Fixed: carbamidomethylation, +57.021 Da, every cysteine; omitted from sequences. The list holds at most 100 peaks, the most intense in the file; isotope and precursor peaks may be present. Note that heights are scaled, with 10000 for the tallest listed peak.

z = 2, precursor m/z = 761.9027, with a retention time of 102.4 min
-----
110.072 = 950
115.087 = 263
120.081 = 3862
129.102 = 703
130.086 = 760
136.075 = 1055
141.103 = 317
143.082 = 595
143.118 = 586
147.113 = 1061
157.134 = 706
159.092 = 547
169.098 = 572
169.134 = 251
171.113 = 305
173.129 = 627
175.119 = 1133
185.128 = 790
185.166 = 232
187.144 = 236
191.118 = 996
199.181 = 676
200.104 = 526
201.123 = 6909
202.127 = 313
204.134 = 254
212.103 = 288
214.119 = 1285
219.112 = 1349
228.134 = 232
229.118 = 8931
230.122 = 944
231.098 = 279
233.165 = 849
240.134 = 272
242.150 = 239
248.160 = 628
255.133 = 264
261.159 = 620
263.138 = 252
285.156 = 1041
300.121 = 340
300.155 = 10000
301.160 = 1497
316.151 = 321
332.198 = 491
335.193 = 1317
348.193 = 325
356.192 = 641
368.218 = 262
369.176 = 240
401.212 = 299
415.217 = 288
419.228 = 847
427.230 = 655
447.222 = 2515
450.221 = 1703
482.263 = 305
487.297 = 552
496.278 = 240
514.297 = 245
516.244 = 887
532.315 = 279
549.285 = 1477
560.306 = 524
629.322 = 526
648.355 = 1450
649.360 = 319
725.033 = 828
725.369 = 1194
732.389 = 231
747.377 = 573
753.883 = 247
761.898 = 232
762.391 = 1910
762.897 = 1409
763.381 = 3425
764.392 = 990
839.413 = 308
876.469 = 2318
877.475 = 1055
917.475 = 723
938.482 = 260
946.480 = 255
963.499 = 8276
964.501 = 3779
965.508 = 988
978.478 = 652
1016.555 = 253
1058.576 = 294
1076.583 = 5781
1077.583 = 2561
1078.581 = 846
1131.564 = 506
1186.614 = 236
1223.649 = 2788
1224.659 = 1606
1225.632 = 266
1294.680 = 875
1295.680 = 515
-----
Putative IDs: {"DLAFLSIDVVDSTK": "99%"}
Monoisotopic mass: 1521.7926 Da; Precursor error: -1.2 ppm; Intensity explained: 73%
Fragment assignments:
- imm. F, 120.081
- y1-H2O, 129.102
- y1-NH3, 130.086
- y1, 147.113
- internal LA-CO, 157.134
- internal LA, 185.128
- internal AF-CO, 191.118
- a2, 201.123
- a2 13C, 202.127
- internal AF, 219.112
- b2, 229.118
- b2 13C, 230.122
- internal FL-CO, 233.165
- y2, 248.160
- internal FL, 261.159
- b3, 300.155
- b3 13C, 301.160
- internal SID, 316.151
- internal LAF, 332.198
- y3, 335.193
- internal FLS, 348.193
- internal SIDV, 415.217
- a4, 419.228
- b4, 447.222
- y4, 450.221
- a5, 532.315
- y5, 549.285
- b5, 560.306
- b6-H2O, 629.322
- y6, 648.355
- y6 13C, 649.360
- prec²⁺, 761.898
- y8, 876.469
- y8 13C, 877.475
- y9-NH3, 946.480
- y9, 963.499
- y9 13C, 964.501
- y9 13C2, 965.508
- y10-H2O, 1058.576
- y10, 1076.583
- y10 13C, 1077.583
- y10 13C2, 1078.581
- y11, 1223.649
- y11 13C, 1224.659
- y12, 1294.680
- y12 13C, 1295.680

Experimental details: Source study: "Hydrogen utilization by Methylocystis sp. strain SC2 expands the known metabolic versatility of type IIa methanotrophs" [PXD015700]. Source species: Methylocystis hydrogenophila. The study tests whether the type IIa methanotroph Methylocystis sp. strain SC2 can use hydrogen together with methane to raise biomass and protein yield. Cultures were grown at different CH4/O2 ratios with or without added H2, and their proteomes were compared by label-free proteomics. Experimental condition: strain: SC2; material: cells. The digestion used trypsin. Measured on Q Exactive.